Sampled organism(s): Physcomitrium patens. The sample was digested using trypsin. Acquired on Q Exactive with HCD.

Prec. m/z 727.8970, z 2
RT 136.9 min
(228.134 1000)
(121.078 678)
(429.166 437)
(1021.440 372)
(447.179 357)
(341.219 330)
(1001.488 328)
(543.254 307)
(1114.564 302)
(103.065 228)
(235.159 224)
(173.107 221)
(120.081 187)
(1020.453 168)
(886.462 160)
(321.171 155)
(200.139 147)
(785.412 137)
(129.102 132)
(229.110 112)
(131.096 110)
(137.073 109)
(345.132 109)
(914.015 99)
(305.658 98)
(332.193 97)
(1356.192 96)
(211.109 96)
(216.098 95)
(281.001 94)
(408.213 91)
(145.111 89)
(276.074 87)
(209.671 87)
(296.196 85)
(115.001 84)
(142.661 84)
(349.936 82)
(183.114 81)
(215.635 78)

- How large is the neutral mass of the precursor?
  1453.779 Da, calculated as (m/z − 1.00728) × 2.

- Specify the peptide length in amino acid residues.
  13 residues long.

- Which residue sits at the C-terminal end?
  Lysine (K)

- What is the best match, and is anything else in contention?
  INLLDTPDQIANK (very high)

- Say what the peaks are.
  - 332.19: y3
- 785.41: y7
- 886.46: y8
- 1001.49: y9
- 1114.56: y10
- 228.13: b2
- 341.22: b3
- 129.10: y1-H2O
- 211.11: b2-NH3
- 200.14: a2

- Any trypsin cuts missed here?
  No.